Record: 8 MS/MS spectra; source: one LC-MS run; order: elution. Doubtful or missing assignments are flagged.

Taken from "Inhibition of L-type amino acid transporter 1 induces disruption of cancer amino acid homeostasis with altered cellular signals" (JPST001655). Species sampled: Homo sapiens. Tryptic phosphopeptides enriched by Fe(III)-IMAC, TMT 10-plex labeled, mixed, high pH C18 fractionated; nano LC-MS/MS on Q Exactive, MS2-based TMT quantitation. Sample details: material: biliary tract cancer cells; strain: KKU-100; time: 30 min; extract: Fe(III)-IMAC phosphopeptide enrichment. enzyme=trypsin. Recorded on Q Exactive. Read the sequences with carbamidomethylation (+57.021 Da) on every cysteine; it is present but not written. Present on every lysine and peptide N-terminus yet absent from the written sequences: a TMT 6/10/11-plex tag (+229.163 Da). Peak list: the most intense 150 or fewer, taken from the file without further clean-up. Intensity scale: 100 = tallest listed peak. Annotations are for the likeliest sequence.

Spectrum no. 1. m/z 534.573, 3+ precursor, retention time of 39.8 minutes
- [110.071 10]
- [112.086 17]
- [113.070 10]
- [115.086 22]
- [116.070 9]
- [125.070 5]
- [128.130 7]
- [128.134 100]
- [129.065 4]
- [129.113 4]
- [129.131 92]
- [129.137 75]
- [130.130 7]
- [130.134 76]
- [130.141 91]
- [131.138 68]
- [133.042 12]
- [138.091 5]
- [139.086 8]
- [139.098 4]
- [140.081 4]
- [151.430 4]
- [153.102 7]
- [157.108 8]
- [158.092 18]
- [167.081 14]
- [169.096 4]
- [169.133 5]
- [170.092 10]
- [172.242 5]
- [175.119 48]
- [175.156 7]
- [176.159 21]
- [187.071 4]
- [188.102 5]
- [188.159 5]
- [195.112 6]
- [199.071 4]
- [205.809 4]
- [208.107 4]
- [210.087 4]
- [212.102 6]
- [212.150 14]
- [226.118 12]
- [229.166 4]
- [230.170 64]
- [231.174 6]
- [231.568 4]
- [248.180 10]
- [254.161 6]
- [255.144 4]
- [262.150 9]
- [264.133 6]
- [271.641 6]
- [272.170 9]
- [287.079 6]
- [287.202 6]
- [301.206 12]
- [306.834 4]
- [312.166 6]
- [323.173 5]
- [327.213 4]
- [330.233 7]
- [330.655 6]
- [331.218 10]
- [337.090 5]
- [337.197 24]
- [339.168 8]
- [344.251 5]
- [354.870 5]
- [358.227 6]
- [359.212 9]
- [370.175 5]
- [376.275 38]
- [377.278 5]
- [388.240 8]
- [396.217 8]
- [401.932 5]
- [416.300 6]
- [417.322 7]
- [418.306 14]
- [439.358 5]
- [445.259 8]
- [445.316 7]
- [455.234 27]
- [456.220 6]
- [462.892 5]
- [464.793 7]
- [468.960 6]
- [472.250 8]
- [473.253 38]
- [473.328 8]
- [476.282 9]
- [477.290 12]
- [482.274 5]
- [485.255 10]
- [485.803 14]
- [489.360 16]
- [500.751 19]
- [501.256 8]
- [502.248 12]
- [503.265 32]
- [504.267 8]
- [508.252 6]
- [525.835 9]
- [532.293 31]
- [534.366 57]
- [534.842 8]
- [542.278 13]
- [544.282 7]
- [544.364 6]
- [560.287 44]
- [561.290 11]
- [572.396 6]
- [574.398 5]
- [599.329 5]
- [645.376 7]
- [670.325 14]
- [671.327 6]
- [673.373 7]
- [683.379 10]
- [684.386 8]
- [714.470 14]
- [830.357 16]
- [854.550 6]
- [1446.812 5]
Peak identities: 112.086 is Imm-R-NH3; 128.130 is tag reporter; 128.134 is tag reporter; 129.113 is Imm-R; 129.131 is tag reporter; 129.137 is tag reporter; 130.130 is tag reporter; 130.134 is tag reporter; 130.141 is tag reporter; 131.138 is tag reporter; 133.042 is Imm-C(cam); 157.108 is y1-H2O; 158.092 is y1-NH3; 175.119 is y1; 230.170 is cleaved tag; 231.174 is cleaved tag isotope; 262.150 is y2; 264.133 is y5-NH3++; 331.218 is a1; 359.212 is b1; 445.259 is a2; 455.234 is y4-H2O; 473.253 is b2; 532.293 is a3; 542.278 is b3-H2O; 544.282 is y5; 560.287 is b3; 561.290 is b3 isotope; 645.376 is a4; 670.325 is y7-H3PO4; 671.327 is y7-H3PO4 isotope; 673.373 is b4; 830.357 is y8-H3PO4
Candidate: ENSLCGS[Phospho]APNSR via the M+1 peak (prob. 0.98)
Protein match: DNA excision repair protein ERCC-6-like (ERCC6L, Q2NKX8) | Position in protein: 978-989 | Neutral mass: 1600.697 Da (M+1 peak)

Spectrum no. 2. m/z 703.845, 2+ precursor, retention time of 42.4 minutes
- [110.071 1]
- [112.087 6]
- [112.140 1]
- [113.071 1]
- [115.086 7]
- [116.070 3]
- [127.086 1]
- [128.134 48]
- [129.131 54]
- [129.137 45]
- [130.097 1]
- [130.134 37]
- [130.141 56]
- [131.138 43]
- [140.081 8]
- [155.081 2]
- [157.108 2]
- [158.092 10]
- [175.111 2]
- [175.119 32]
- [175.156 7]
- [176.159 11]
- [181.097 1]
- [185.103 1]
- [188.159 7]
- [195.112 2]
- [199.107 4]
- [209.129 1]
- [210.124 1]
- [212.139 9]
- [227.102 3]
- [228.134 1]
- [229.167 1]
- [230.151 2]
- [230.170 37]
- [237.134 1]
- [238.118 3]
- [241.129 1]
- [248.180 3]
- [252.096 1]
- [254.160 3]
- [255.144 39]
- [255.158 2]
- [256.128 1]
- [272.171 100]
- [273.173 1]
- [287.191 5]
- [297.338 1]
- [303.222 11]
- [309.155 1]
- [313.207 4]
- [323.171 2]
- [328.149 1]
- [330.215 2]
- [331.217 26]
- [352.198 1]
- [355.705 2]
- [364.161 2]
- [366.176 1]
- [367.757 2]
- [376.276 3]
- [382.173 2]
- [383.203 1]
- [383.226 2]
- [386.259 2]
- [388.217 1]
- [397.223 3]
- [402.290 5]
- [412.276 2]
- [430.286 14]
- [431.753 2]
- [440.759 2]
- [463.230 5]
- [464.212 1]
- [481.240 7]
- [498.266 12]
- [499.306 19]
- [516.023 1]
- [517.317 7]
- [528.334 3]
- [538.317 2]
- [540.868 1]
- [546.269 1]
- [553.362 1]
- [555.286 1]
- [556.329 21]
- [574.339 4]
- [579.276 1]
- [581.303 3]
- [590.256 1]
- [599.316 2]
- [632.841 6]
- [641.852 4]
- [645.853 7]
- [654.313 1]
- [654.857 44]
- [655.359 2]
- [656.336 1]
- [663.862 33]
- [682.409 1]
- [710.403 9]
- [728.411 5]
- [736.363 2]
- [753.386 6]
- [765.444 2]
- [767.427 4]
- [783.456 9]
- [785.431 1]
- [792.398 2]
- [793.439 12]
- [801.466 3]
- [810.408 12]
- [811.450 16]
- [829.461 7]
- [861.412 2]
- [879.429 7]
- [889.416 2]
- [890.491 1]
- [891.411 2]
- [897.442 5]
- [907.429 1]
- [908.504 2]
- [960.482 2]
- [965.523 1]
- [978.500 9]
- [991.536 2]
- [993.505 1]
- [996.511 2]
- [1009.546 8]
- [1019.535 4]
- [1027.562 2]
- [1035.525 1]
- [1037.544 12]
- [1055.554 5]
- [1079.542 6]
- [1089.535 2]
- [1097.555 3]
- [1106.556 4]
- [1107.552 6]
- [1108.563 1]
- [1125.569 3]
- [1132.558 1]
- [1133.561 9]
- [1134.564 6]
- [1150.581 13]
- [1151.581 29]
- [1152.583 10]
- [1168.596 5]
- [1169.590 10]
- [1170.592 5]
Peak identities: 112.087 is Imm-R-NH3; 127.086 is int GP-CO; 128.134 is tag reporter; 129.131 is tag reporter; 129.137 is tag reporter; 130.134 is tag reporter; 130.141 is tag reporter; 131.138 is tag reporter; 155.081 is int GP; 157.108 is y1-H2O; 158.092 is y1-NH3; 175.119 is y1; 181.097 is int TP-H2O; 199.107 is int TP; 227.102 is int PE; 230.170 is cleaved tag; 238.118 is int PGT-H2O; 254.160 is y2-H2O; 255.144 is y2-NH3; 256.128 is int PGT; 272.171 is y2; 273.173 is y2 isotope; 303.222 is a1; 328.149 is int TPE; 331.217 is b1; 383.203 is y3-H2O; 402.290 is a2; 412.276 is b2-H2O; 430.286 is b2; 481.240 is y4-NH3; 498.266 is y4; 499.306 is b3-H3PO4; 556.329 is b4-H3PO4; 579.276 is b3-H2O; 581.303 is y5-H2O; 599.316 is y5; 654.857 is p-H3PO4++; 655.359 is p-H3PO4++ isotope; 656.336 is y6; 710.403 is b6-H3PO4; 736.363 is y7-NH3; 753.386 is y7; 792.398 is y8-H2O; 810.408 is y8; 811.450 is b7-H3PO4; 879.429 is y9-H3PO4; 891.411 is b7-H2O; 908.504 is b8-H3PO4; 978.500 is y10-H3PO4; 1037.544 is b9-H3PO4
Candidate: TVS[Phospho]GPGTPEPR (prob. 0.98)
Protein match: Protein unc-45 homolog A (UNC45A, Q9H3U1) | Position in protein: 2-12 | Neutral mass: 1405.675 Da

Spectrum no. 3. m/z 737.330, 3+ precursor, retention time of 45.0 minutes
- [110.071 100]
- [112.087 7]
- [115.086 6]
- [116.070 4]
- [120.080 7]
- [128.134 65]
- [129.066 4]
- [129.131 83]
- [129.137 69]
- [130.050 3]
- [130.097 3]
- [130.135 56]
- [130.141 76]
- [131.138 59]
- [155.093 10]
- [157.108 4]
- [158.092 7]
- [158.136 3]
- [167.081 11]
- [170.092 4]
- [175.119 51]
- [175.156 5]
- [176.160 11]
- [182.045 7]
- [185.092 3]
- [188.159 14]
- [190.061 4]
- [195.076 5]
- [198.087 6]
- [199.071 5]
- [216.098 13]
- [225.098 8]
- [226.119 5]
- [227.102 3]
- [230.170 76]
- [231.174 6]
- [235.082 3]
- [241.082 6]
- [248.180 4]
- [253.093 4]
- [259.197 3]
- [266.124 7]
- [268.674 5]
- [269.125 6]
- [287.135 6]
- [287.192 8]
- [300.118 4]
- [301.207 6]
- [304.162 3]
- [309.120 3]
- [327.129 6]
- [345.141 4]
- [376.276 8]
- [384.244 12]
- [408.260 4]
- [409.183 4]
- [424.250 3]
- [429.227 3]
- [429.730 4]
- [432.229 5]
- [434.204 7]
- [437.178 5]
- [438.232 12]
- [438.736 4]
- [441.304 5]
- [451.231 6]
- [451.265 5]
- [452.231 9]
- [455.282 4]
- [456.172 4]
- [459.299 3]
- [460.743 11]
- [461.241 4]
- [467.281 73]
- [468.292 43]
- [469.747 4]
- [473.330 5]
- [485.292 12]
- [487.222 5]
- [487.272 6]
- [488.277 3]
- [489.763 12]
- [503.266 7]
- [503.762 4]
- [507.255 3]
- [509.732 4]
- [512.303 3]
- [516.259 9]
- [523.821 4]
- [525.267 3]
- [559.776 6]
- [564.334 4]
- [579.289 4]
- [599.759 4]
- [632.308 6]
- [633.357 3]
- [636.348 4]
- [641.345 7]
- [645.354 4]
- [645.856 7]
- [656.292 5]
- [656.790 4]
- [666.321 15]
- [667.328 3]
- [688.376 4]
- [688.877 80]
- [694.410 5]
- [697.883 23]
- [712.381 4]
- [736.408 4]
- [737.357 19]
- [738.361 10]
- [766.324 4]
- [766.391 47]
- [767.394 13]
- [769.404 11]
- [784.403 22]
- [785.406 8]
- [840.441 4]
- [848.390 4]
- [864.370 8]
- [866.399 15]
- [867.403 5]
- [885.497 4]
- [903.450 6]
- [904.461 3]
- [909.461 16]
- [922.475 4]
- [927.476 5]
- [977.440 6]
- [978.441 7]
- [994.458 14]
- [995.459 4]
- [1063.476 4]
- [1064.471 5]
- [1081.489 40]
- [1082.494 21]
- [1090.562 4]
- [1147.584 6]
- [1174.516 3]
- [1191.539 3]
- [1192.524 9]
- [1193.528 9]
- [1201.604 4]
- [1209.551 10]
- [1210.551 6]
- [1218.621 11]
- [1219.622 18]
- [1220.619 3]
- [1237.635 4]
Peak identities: 110.071 is Imm-H; 112.087 is Imm-R-NH3; 120.080 is Imm-F; 128.134 is tag reporter; 129.131 is tag reporter; 129.137 is tag reporter; 130.135 is tag reporter; 130.141 is tag reporter; 131.138 is tag reporter; 157.108 is y1-H2O; 158.092 is y1-NH3; 167.081 is int PS-H2O; 175.119 is y1; 185.092 is int PS; 198.087 is int QS-H2O; 216.098 is int QS; 225.098 is int DH-CO; 226.119 is y3++; 230.170 is cleaved tag; 231.174 is cleaved tag isotope; 253.093 is int DH; 266.124 is int HQ; 287.135 is y2-NH3; 300.118 is int PSD; 304.162 is y2; 327.129 is int SQE-H2O; 345.141 is int SQE; 384.244 is b2; 434.204 is y3-NH3; 437.178 is int PSDH; 451.231 is y3; 452.231 is b7-H3PO4++; 467.281 is b3-H3PO4; 516.259 is b8-H3PO4++; 559.776 is b9-H3PO4++; 564.334 is b4-H3PO4; 579.289 is y4; 599.759 is b9-H2O++; 666.321 is y5; 667.328 is y5 isotope; 766.324 is y13-NH3++; 766.391 is b6-H3PO4; 767.394 is b6-H3PO4 isotope; 848.390 is y7-H2O; 864.370 is b6; 866.399 is y7; 867.403 is y7 isotope; 903.450 is b7-H3PO4; 904.461 is b7-H3PO4 isotope; 977.440 is y8-NH3; 978.441 is y8-NH3 isotope; 994.458 is y8; 995.459 is y8 isotope; 1063.476 is y9-H2O; 1064.471 is y9-NH3; 1081.489 is y9; 1082.494 is y9 isotope; 1191.539 is y10-H2O; 1192.524 is y10-NH3; 1193.528 is y10-NH3 isotope; 1209.551 is y10; 1210.551 is y10 isotope
Candidate: PGT[Phospho]PSDHQSQEASQFER (prob. 0.55); or PGTPS[Phospho]DHQSQEASQFER (prob. 0.40)
Localization is not certain.
Protein match: GRB10-interacting GYF protein 2 (GIGYF2, Q6Y7W6) | Position in protein: 380-396 | Neutral mass: 2208.968 Da

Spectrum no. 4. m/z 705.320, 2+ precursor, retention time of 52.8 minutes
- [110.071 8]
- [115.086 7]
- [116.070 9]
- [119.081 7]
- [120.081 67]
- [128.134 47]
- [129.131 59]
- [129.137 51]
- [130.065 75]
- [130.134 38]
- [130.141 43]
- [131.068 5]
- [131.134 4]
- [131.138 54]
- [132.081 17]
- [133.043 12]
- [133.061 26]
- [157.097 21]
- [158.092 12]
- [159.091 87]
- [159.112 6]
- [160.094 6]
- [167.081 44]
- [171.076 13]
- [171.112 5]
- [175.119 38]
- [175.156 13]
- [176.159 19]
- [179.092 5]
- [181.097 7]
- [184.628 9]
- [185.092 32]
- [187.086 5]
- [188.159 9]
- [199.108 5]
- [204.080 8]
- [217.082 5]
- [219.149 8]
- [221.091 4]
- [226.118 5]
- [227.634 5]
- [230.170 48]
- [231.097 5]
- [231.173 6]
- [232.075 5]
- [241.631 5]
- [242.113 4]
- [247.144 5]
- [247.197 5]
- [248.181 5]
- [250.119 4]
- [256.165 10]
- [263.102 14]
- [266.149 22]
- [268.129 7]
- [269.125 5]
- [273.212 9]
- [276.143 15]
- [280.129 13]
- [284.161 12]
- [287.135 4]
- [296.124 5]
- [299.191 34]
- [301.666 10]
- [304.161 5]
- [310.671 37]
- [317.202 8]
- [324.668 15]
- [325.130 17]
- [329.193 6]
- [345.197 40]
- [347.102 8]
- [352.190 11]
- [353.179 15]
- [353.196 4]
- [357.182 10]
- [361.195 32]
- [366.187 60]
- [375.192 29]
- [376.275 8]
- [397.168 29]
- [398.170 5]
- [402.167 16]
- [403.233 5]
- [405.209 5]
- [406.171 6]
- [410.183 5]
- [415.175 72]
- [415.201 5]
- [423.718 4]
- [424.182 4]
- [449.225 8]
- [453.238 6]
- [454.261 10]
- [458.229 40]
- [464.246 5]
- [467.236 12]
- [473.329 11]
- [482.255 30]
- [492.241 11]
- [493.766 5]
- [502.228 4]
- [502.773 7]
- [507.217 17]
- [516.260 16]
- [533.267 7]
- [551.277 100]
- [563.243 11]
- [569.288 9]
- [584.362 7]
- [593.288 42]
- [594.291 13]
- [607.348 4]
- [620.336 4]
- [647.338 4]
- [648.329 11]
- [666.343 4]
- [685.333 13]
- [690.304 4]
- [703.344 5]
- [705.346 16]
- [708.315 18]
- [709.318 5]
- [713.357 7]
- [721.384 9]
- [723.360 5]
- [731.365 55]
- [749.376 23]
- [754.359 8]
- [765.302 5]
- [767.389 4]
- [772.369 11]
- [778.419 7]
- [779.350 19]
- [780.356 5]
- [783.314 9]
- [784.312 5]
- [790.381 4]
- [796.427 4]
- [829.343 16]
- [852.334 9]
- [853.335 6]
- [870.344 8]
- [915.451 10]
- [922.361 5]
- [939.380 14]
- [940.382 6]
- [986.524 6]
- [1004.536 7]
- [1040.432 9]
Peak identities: 110.071 is Imm-H; 120.081 is Imm-F; 128.134 is tag reporter; 129.131 is tag reporter; 129.137 is tag reporter; 130.134 is tag reporter; 130.141 is tag reporter; 131.134 is tag reporter; 131.138 is tag reporter; 133.061 is y1; 230.170 is cleaved tag; 231.173 is cleaved tag isotope; 263.102 is y2-NH3; 266.149 is int PSV-H2O; 280.129 is y2; 284.161 is int PSV; 317.202 is a1; 345.197 is b1; 375.192 is b5-H3PO4++; 415.175 is b5-H2O++; 423.718 is b6-H3PO4++; 424.182 is b5++; 454.261 is a2; 464.246 is b2-H2O; 467.236 is b7-H3PO4++; 482.255 is b2; 507.217 is b7-H2O++; 551.277 is b3-H3PO4; 648.329 is b4-H3PO4; 749.376 is b5-H3PO4; 829.343 is b5-H2O
Candidate: DHS[Phospho]PTPSVFN (prob. 0.95)
Protein match: Pre-mRNA 3'-end-processing factor FIP1 (FIP1L1, Q6UN15) | Position in protein: 490-499 | Neutral mass: 1408.625 Da

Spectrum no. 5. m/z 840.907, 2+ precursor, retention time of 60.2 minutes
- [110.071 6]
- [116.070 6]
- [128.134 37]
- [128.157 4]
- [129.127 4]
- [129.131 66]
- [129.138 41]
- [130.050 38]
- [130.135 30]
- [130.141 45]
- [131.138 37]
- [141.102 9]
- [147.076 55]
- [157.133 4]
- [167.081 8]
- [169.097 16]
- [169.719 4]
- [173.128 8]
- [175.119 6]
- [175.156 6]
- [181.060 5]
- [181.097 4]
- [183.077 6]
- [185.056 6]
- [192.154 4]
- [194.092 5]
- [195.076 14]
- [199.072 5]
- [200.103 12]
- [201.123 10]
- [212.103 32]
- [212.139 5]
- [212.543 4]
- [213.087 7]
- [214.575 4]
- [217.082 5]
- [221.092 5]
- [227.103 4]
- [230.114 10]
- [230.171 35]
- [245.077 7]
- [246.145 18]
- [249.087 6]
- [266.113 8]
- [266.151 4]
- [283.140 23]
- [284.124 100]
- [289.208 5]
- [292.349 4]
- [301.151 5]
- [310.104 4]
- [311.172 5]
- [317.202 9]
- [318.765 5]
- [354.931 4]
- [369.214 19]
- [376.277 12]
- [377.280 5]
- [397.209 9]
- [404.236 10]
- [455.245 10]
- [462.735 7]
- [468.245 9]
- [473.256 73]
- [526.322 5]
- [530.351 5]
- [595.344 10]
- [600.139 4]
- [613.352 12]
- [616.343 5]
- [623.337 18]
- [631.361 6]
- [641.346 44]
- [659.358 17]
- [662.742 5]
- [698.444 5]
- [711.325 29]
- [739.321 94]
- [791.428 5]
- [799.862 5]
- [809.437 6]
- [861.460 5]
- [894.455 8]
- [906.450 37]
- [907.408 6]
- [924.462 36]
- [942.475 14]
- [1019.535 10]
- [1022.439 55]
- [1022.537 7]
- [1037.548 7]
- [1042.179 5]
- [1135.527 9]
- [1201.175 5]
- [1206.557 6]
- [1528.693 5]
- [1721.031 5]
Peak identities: 128.134 is tag reporter; 129.127 is tag reporter; 129.131 is tag reporter; 129.138 is tag reporter; 130.135 is tag reporter; 130.141 is tag reporter; 131.138 is tag reporter; 147.076 is y1; 230.171 is cleaved tag; 246.145 is y2; 266.151 is int PAP; 283.140 is int AQT-H2O; 284.124 is int PAD; 289.208 is a1; 301.151 is int AQT; 317.202 is b1; 397.209 is int PADI; 404.236 is b2; 468.245 is int PADIA; 473.256 is b3-H3PO4; 641.346 is b5-H3PO4; 711.325 is a5; 739.321 is b5; 809.437 is b7-H3PO4; 907.408 is b7; 924.462 is b8-H3PO4; 1022.439 is b8; 1037.548 is b9-H3PO4; 1135.527 is b9; 1206.557 is b10
Candidate: SSS[Phospho]PAPADIAQTVQ (prob. 0.98)
Protein match: Ras GTPase-activating protein-binding protein 1 (G3BP1, Q13283) | Position in protein: 230-243 | Neutral mass: 1679.799 Da

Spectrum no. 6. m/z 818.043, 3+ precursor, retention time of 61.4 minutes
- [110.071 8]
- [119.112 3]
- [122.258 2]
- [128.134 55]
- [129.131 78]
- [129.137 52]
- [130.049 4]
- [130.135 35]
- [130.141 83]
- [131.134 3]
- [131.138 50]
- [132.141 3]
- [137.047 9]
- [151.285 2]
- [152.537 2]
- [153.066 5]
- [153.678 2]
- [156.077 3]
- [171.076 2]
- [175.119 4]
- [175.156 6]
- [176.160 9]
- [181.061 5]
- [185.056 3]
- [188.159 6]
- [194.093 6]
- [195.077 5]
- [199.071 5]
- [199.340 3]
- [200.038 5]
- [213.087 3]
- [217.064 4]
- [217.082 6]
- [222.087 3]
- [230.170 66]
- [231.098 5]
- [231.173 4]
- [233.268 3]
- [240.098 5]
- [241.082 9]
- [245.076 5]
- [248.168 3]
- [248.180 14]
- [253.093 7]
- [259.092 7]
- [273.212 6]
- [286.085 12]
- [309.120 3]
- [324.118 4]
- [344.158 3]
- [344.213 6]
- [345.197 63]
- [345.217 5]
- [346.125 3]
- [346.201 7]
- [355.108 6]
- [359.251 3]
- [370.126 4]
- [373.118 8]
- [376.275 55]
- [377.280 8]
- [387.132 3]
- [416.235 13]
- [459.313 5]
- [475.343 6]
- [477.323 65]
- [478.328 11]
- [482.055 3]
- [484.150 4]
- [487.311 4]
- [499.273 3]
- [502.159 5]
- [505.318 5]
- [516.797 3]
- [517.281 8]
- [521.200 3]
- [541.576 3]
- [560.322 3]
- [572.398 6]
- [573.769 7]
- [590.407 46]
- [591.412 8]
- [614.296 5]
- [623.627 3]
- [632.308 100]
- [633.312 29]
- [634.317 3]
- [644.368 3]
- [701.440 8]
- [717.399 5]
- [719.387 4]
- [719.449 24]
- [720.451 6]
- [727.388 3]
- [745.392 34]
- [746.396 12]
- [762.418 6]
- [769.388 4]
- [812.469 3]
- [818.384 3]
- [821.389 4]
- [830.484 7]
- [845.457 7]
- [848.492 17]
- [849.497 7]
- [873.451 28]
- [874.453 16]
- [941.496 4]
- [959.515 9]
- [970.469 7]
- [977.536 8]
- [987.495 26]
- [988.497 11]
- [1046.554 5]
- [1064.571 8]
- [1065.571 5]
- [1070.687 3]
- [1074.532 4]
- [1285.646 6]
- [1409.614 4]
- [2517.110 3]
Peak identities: 128.134 is tag reporter; 129.131 is tag reporter; 129.137 is tag reporter; 130.135 is tag reporter; 130.141 is tag reporter; 131.134 is tag reporter; 131.138 is tag reporter; 132.141 is tag reporter isotope; 230.170 is cleaved tag; 231.173 is cleaved tag isotope; 345.197 is b1; 346.125 is int SEE; 346.201 is b1 isotope; 359.251 is y1-NH3; 376.275 is y1; 377.280 is y1 isotope; 416.235 is b2; 459.313 is y2-H2O; 477.323 is y2; 478.328 is y2 isotope; 499.273 is b3-H3PO4; 572.398 is y3-H2O; 590.407 is y3; 591.412 is y3 isotope; 614.296 is b4-H3PO4; 701.440 is y4-H2O; 719.449 is y4; 720.451 is y4 isotope; 727.388 is b5-H3PO4; 830.484 is y5-H2O; 848.492 is y5; 849.497 is y5 isotope; 977.536 is y6; 1046.554 is y7-H2O; 1064.571 is y7; 1065.571 is y7 isotope
Candidate: N[Deamidated]AT[Phospho]DLQNSSM[Oxidation]SEEELTK (prob. 0.90)
Protein match: Peroxisomal biogenesis factor 19 (PEX19, P40855) | Position in protein: 139-155 | Neutral mass: 2451.107 Da

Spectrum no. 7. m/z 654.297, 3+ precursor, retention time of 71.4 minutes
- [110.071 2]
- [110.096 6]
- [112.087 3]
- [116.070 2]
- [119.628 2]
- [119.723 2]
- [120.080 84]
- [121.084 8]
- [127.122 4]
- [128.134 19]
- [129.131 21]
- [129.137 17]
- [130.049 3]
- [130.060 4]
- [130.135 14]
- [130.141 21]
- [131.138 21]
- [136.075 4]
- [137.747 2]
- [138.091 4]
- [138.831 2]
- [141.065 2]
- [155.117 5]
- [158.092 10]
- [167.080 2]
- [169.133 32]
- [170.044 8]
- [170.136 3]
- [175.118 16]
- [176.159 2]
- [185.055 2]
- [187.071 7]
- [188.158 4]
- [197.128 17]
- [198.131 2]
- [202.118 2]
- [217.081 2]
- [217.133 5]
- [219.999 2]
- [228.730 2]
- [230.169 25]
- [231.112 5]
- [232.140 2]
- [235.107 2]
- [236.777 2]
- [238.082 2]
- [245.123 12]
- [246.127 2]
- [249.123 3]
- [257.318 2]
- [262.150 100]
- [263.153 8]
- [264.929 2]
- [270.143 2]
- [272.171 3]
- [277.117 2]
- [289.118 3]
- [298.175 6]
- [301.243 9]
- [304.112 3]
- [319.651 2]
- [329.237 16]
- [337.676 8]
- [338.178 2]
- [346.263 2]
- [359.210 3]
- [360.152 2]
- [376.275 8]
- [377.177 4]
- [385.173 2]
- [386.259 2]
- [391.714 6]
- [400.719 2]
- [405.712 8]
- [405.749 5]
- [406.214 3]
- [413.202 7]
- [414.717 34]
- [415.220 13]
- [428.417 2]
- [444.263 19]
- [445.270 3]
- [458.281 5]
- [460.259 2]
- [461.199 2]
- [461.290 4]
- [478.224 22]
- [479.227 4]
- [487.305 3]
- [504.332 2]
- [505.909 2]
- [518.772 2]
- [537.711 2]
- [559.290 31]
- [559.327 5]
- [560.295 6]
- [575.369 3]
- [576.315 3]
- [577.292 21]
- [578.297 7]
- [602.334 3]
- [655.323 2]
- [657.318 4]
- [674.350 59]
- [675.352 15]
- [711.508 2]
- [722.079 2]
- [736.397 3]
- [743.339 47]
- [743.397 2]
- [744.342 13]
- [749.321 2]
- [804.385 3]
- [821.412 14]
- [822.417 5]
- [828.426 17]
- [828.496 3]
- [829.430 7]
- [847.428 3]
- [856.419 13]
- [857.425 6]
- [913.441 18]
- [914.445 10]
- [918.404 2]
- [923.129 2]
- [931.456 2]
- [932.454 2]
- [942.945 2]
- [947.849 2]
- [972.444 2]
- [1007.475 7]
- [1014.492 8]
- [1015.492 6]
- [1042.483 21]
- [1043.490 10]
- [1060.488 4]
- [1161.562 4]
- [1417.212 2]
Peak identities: 112.087 is Imm-R-NH3; 120.080 is Imm-F; 121.084 is Imm-F isotope; 127.122 is tag reporter; 128.134 is tag reporter; 129.131 is tag reporter; 129.137 is tag reporter; 130.135 is tag reporter; 130.141 is tag reporter; 131.138 is tag reporter; 158.092 is y1-NH3; 169.133 is int PV-CO; 170.136 is int PV-CO isotope; 175.118 is y1; 187.071 is int GE; 197.128 is int PV; 198.131 is int PV isotope; 230.169 is cleaved tag; 245.123 is y2-NH3; 246.127 is y2-NH3 isotope; 249.123 is int EF-CO; 262.150 is y2; 263.153 is y2 isotope; 277.117 is int EF; 301.243 is a1; 329.237 is b1; 360.152 is y3-NH3; 377.177 is y3; 444.263 is b2; 445.270 is b2 isotope; 559.290 is b3; 560.295 is b3 isotope; 743.339 is b5-H2O; 744.342 is b5-H2O isotope; 856.419 is b6-H2O; 857.425 is b6-H2O isotope; 913.441 is b7-H2O; 914.445 is b7-H2O isotope; 931.456 is b7; 932.454 is b7 isotope; 1042.483 is b8-H2O; 1043.490 is b8-H2O isotope; 1060.488 is b8
Candidate: VDDDSLGEFPVT[Phospho]N[Deamidated]SR (prob. 0.35)
Neutral mass: 1959.869 Da

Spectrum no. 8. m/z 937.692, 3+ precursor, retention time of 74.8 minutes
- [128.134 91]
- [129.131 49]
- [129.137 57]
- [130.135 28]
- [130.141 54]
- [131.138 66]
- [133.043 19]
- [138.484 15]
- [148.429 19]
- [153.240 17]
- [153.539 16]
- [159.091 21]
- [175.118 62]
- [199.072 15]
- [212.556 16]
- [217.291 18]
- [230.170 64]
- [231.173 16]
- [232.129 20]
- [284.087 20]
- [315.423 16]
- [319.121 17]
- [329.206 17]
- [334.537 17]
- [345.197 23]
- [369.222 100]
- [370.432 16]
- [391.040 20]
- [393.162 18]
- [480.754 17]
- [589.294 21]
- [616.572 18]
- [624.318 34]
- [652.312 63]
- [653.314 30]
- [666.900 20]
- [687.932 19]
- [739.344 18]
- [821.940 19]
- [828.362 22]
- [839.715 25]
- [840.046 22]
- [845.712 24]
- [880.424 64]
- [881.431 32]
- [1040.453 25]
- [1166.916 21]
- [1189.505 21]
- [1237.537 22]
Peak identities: 128.134 is tag reporter; 129.131 is tag reporter; 129.137 is tag reporter; 130.135 is tag reporter; 130.141 is tag reporter; 131.138 is tag reporter; 133.043 is Imm-C(cam); 159.091 is Imm-W; 175.118 is y1; 230.170 is cleaved tag; 231.173 is cleaved tag isotope; 345.197 is b1; 369.222 is y3; 624.318 is a4; 652.312 is b4; 653.314 is b4 isotope; 880.424 is b6; 881.431 is b6 isotope; 1040.453 is b7
Candidate: DSGYIDCWDSERS[Phospho]DS[Phospho]LS[Phospho]PPR (prob. 0.35); or DSGYIDCWDS[Phospho]ERSDS[Phospho]LS[Phospho]PPR (prob. 0.25); or DSGYIDCWDS[Phospho]ERS[Phospho]DSLS[Phospho]PPR (prob. 0.25)
Localization is not certain.
Protein match: LIM and calponin homology domains-containing protein 1 (LIMCH1, Q9UPQ0) | Position in protein: 176-195 | Neutral mass: 2810.054 Da